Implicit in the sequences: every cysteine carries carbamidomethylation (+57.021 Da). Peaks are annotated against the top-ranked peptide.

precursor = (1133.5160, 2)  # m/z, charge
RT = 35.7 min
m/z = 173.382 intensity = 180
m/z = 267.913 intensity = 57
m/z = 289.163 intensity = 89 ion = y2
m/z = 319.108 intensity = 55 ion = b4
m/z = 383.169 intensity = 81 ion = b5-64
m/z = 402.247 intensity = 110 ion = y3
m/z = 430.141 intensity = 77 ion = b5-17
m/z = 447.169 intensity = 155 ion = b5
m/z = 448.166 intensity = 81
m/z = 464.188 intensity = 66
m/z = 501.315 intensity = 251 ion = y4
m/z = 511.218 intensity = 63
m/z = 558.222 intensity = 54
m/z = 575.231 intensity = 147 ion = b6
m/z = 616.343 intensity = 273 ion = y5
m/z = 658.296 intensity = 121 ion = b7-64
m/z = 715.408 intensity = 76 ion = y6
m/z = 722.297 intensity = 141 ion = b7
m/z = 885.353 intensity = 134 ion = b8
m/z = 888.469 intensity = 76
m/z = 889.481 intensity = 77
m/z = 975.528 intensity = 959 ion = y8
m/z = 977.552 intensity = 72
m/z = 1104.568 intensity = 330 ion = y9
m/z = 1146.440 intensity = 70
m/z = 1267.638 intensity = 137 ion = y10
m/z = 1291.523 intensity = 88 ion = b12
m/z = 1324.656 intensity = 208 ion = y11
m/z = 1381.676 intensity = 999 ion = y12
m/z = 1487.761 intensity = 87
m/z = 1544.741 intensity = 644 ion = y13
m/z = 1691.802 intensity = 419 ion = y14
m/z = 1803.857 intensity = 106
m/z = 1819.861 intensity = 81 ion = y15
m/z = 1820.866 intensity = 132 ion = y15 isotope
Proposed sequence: M(ox)GGGQQFYGGYEPYVDVINR
Match confidence: 99%
Formula: C101H144N26O32S; Calculated mass: 2265.0161 Da; Mass error: +0.6 ppm; Explained intensity: 85%; Cleavages seen: 14 of 19; Source protein: Uncharacterized protein (FEAC_28590, A0A0D8FT40); Residues: 87-106; Protein's organism: Ferrimicrobium acidiphilum; Measured neutral mass: 2265.017 Da

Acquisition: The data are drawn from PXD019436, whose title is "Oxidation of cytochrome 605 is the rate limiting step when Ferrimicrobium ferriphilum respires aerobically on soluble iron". Origin (species): Ferrimicrobium acidiphilum DSM 19497. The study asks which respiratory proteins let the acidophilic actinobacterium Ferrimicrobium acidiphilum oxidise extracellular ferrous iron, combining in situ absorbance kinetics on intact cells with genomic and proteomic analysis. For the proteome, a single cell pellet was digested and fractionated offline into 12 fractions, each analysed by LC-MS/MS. Experimental condition: strain: DSM 19497; material: cells. The protease here was trypsin. MS/MS on Orbitrap Fusion, fragmentation by HCD.